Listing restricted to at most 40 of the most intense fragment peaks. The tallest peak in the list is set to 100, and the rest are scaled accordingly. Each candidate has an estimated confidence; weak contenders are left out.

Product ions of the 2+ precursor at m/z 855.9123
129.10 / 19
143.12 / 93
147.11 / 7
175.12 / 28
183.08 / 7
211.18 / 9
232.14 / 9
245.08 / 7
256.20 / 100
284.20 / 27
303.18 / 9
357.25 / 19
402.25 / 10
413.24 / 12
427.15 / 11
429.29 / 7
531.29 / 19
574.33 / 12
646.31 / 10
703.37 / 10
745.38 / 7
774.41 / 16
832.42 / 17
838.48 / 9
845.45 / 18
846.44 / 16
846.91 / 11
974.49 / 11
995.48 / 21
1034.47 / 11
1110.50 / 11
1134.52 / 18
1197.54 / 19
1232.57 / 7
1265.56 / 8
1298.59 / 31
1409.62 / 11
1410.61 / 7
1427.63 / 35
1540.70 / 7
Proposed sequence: [+57.0215]-LLETSDYSVDEVAGR, 80%
Ion assignments: 175.12: y(1), 232.14: y(2), 303.18: y(3), 402.25: y(4), 531.29: y(5), 646.31: y(6), 745.38: y(7), 832.42: y(8), 995.48: y(9), 1110.50: y(10), 1197.54: y(11), 1298.59: y(12), 1427.63: y(13), 1540.70: y(14), 284.20: b(2), 413.24: b(3), 1409.62: y(13)-H2O, 1410.61: y(13)-NH3, 143.12: a(1), 256.20: a(2), 846.91: precursor-H2O 2+, 245.08: int DE

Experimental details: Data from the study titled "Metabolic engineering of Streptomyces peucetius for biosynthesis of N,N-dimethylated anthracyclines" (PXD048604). Taxon: Streptomyces peucetius subsp. caesius. The industrial Streptomyces peucetius strain G001 was engineered with aclarubicin and rhodomycin pathway genes and a dnrS deletion to produce N,N-dimethylated anthracyclines. Label-free quantitative proteomics of the engineered strain MAG304, grown in E1 medium and harvested after 2, 3 or 4 days, was used to check whether the P450 DoxA is abundant enough. Digestion protease: trypsin. Setup: Q Exactive HF, HCD.